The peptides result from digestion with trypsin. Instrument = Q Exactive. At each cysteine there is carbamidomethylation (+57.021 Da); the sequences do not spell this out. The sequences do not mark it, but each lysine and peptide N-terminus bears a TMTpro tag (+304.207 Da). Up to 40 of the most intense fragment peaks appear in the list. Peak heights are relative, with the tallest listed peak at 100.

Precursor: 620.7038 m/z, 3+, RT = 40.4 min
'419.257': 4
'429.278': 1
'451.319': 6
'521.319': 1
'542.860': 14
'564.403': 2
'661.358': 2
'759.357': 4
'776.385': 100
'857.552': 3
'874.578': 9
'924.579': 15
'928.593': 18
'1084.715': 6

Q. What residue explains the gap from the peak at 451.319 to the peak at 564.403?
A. A residue mass of 113.084, that of leucine or isoleucine (L/I), matches the observed gap of 113.084.

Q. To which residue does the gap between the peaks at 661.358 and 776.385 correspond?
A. The distance between the peaks is 115.027, which fits the residue mass of aspartate (D), 115.027.

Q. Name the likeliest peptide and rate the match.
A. NQNDPLPGRIK
Est. probability: 99%

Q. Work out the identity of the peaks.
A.
mz,ion
419.257,b1+
429.278,y5-NH3++
451.319,y1+
521.319,int PLPGR
542.860,y7++
564.403,y2+
661.358,b3+
759.357,b4-NH3+
776.385,b4+
857.552,y5-NH3+
874.578,y5+
1084.715,y7+

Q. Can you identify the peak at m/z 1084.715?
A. mz=1084.715; ion=y7+; description=the last 7 residues (PLPGRIK), charge 1+

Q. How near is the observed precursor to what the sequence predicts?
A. Calc. m/z 620.7031, error +1.2 ppm.